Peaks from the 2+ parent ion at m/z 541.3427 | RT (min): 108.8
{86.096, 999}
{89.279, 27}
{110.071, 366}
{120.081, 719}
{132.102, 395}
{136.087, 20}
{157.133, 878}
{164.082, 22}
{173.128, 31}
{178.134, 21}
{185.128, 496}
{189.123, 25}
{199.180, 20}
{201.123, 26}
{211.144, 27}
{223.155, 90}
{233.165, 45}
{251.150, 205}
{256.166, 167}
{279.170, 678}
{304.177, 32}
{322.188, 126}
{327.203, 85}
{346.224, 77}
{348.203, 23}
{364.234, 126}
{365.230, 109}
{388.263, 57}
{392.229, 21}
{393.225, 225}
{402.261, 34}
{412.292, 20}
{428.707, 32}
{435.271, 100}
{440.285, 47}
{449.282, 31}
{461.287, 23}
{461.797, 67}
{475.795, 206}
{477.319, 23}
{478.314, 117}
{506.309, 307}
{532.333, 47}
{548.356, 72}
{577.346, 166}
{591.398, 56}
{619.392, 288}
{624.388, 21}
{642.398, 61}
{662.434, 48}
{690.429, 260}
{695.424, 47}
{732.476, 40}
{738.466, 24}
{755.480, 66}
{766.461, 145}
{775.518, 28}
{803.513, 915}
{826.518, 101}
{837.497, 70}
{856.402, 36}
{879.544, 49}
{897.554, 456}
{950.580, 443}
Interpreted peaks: {"86.096": "imm. L/I", "110.071": "imm. H", "120.081": "imm. F", "132.102": "y1", "223.155": "internal IH-CO", "251.150": "internal IH", "279.170": "y2", "327.203": "b3", "364.234": "internal LIH", "402.261": "b7^2", "412.292": "a4", "440.285": "b4", "475.795": "b8^2", "477.319": "internal LIHL", "532.333": "p-H2O^2", "642.398": "y5", "662.434": "a6", "690.429": "b6", "755.480": "y6", "775.518": "a7", "803.513": "b7", "950.580": "b8"}
Best candidate: LVNLIHLFI
Assignment confidence: 95%
Modified residues: none
Precursor error: +1.2 ppm
Bond coverage: 5 of 8
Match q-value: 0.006
Source protein: Pannexin-2 (PANX2, Q96RD6)
Location: 306-314
Measured neutral mass: 1080.671 Da
Order taken from the database: L1-N3, I5-H6

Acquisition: The sample is from Homo sapiens. Sample details: run type: fraction series; strain: SK-N-MC expressing HLA-A*02:01; material: cells; health: Ewing sarcoma; treatment: interferon gamma; dose: 100 IU/mL; time: 24 h; extract: HLA class I peptides (bb7.2 immunoprecipitation); fraction: 9. The experiment did not involve protease digestion of the sample. Fragmentation was carried out by HCD, with Orbitrap Fusion as the instrument.